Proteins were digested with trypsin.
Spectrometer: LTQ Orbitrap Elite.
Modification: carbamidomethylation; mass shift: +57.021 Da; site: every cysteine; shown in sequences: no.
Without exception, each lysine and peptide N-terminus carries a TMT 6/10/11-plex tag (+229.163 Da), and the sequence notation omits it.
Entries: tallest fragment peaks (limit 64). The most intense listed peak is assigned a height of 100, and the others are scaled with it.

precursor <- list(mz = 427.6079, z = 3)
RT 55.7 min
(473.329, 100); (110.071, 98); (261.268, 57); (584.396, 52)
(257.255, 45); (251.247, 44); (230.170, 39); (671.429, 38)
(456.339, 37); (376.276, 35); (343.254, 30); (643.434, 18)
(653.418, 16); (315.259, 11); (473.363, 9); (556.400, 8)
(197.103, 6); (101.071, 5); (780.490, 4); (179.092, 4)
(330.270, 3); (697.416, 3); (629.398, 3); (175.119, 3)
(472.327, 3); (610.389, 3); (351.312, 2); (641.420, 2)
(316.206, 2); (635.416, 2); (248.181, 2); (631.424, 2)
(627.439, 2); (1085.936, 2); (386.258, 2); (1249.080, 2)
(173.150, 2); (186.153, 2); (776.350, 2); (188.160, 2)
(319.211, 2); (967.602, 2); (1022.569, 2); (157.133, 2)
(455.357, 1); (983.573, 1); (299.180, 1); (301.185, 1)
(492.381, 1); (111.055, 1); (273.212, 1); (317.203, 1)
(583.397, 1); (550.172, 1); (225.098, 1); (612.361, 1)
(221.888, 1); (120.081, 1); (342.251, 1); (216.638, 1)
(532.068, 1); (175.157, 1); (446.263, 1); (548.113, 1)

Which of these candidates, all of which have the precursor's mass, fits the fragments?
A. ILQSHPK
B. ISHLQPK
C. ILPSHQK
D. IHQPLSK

A. Matched b and y ion counts: 8 for A, 3 for B, 3 for C and 2 for D.

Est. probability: 0.99
Peak labels:
- 101.071: imm(Q)
- 110.071: imm(H)
- 197.103: SH-CO internal
- 225.098: SH internal
- 230.170: cleaved tag
- 315.259: a1
- 343.254: b1
- 376.276: y1
- 456.339: b2
- 473.329: y2
- 556.400: a3
- 584.396: b3
- 610.389: y3
- 643.434: a4
- 653.418: b4-H2O
- 671.429: b4
- 697.416: y4